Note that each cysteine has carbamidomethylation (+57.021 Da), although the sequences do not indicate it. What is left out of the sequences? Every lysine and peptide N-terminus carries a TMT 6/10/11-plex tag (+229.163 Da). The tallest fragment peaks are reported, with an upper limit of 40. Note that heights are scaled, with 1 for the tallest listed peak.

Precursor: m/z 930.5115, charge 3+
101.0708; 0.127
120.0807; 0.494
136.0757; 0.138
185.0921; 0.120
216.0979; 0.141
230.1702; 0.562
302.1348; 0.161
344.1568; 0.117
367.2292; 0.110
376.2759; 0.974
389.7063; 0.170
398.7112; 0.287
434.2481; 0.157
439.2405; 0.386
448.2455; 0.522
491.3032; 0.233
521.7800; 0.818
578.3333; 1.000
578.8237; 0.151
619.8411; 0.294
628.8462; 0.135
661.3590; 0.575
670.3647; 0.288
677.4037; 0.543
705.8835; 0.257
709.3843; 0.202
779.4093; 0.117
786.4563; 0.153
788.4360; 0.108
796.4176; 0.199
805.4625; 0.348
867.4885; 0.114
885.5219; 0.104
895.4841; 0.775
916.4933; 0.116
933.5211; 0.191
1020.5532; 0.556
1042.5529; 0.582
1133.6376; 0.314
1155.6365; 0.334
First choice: HINDSVFLTTAEVISQQVSDK
How sure: high, 99%
Modifications: only the fixed ones
Chemical formula: C117[13C]8H203N29[15N]2O40
Calculated monoisotopic mass: 2788.5013 Da
Precursor error: +4.1 ppm
Explained intensity: 89%
Bonds covered: 16 of 20
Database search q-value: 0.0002
Protein: NADP-dependent malic enzyme (Me1, P13697)
Order taken from the database: I2-D4, T10-E12
Annotated peaks:
101.0708; 0.127 (immonium Q)
120.0807; 0.494 (immonium F)
136.0757; 0.138 (unassigned)
185.0921; 0.120 (unassigned)
216.0979; 0.141 (int. SQ)
230.1702; 0.562 (intact tag)
302.1348; 0.161 (int. DSV)
344.1568; 0.117 (int. SQQ)
367.2292; 0.110 (b1)
376.2759; 0.974 (y1)
389.7063; 0.170 (b5-H2O++)
398.7112; 0.287 (b5++)
434.2481; 0.157 (unassigned)
439.2405; 0.386 (b6-H2O++)
448.2455; 0.522 (b6++)
491.3032; 0.233 (y2)
521.7800; 0.818 (b7++)
578.3333; 1.000 (y3)
578.8237; 0.151 (unassigned)
619.8411; 0.294 (b9-H2O++)
628.8462; 0.135 (b9++)
661.3590; 0.575 (unassigned)
670.3647; 0.288 (b10-H2O++)
677.4037; 0.543 (y4)
705.8835; 0.257 (b11-H2O++)
709.3843; 0.202 (b4)
779.4093; 0.117 (b12++)
786.4563; 0.153 (unassigned)
788.4360; 0.108 (y5-NH3)
796.4176; 0.199 (b5)
805.4625; 0.348 (y5)
867.4885; 0.114 (a6)
885.5219; 0.104 (unassigned)
895.4841; 0.775 (b6)
916.4933; 0.116 (y6-NH3)
933.5211; 0.191 (y6)
1020.5532; 0.556 (y7)
1042.5529; 0.582 (b7)
1133.6376; 0.314 (y8)
1155.6365; 0.334 (b8)

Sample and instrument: Species of origin: Rattus norvegicus. Digestion was done with trypsin. Measurements were performed with LTQ Orbitrap Elite as the instrument.